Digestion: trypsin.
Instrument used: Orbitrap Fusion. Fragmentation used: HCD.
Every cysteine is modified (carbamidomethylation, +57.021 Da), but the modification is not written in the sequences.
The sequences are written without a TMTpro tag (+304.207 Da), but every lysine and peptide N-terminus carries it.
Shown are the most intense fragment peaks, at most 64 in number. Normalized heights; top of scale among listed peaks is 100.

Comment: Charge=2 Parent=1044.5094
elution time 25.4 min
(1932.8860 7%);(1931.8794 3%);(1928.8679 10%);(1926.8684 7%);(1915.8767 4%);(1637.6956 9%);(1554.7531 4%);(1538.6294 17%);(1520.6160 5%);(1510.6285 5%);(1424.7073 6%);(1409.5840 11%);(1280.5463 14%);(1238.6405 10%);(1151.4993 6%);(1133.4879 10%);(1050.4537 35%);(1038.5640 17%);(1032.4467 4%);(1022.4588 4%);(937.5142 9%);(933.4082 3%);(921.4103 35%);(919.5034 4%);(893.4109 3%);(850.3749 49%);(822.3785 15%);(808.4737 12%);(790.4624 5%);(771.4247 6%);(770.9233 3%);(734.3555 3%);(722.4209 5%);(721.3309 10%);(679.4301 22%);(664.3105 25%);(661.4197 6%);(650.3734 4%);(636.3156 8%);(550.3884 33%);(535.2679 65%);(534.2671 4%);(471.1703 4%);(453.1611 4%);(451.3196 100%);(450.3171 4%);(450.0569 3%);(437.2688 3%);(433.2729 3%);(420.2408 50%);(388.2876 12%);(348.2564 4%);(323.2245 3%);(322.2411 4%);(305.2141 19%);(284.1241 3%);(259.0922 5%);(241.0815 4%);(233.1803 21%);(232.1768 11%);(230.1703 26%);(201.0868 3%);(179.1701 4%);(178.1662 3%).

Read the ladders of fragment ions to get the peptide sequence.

Precursor m/z = 1044.5094, charge = 2+, neutral mass = 2087.004 Da.

y ladder, read from the C-terminal end, beginning with water plus a proton (19.018):
y1 451.3196: +432.3018 = K(+304.21)
y2 550.3884: +99.0688 = V
y3 679.4301: +129.0417 = E
y4 808.4737: +129.0436 = E
y5 937.5142: +129.0405 = E
y6 1038.5640: +101.0498 = T
y8 1238.6405: +200.0765 = perhaps A + E (order unknown)
y ion 1424.7073: +186.0668 = perhaps W, or A + D, or E + G (order unknown)
From the last y ion to the intact peptide (MH+): 663.30 = an unassigned stretch

In the b series, reading runs from the N-terminus and begins at a proton (1.007):
b1 420.2408: +419.2335 = D with the terminal +304.21
b2 535.2679: +115.0271 = D
b3 664.3105: +129.0426 = E
b4 721.3309: +57.0204 = G
b5 850.3749: +129.0440 = E
b6 921.4103: +71.0354 = A
b7 1050.4537: +129.0434 = E
b8 1151.4993: +101.0456 = T
b9 1280.5463: +129.0470 = E
b10 1409.5840: +129.0377 = E
b11 1538.6294: +129.0454 = E
b12 1637.6956: +99.0662 = V
Interval from the last b ion to the full peptide (MH+ less H2O): 432.31 = K(+304.21)

We match the spectrum to DDEGEAETEEEVK, calculated mass 2087.004 Da.

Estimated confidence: 99%
Peak identities:
ion	m/z
internal-EA	201.0868
internal-EE-H2O	241.0815
internal-EE	259.0922
intact tag	305.2141
b1	420.2408
y1	451.3196
b2	535.2679
y2	550.3884
a3	636.3156
y3-H2O	661.4197
b3	664.3105
y3	679.4301
b4	721.3309
y4-H2O	790.4624
y4	808.4737
a5	822.3785
b5	850.3749
a6	893.4109
y5-H2O	919.5034
b6	921.4103
y5	937.5142
a7	1022.4588
b7-H2O	1032.4467
y6	1038.5640
b7	1050.4537
b8-H2O	1133.4879
b8	1151.4993
y8	1238.6405
b9	1280.5463
b10	1409.5840
y10	1424.7073
a11	1510.6285
b11-H2O	1520.6160
b11	1538.6294
b12	1637.6956